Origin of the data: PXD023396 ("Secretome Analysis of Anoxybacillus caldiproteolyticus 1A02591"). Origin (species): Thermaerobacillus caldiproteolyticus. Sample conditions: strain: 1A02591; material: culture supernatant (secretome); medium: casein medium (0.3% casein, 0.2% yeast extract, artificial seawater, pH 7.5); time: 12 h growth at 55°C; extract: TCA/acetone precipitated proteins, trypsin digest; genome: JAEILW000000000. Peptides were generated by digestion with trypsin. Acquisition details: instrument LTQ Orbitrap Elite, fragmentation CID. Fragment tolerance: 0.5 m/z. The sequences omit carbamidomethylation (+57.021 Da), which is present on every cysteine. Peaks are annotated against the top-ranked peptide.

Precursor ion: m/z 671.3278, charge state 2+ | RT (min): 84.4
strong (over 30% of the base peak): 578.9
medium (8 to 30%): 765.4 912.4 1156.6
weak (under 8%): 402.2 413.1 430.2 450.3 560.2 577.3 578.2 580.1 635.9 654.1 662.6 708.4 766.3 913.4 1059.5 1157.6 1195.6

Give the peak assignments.
450.3 y4
765.4 y7 +GEE
912.4 y8 +F
1156.6 y10 +PF
578.9 y10++
430.2 b4
577.3 b5 +F
1195.6 b11
560.2 b5-NH3
578.2 b5 13C
766.3 y7 13C
913.4 y8 13C
1157.6 y10 13C

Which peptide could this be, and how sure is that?
* ANPFFGEEGFVK: 99%

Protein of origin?
Multiple sugar transport system substrate-binding protein (HNR31_001587, A0A7V9Z6D5), residues 373 to 384.

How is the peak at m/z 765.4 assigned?
At m/z 765.4: y7, corresponding to the last 7 residues (GEEGFVK), charge 1+.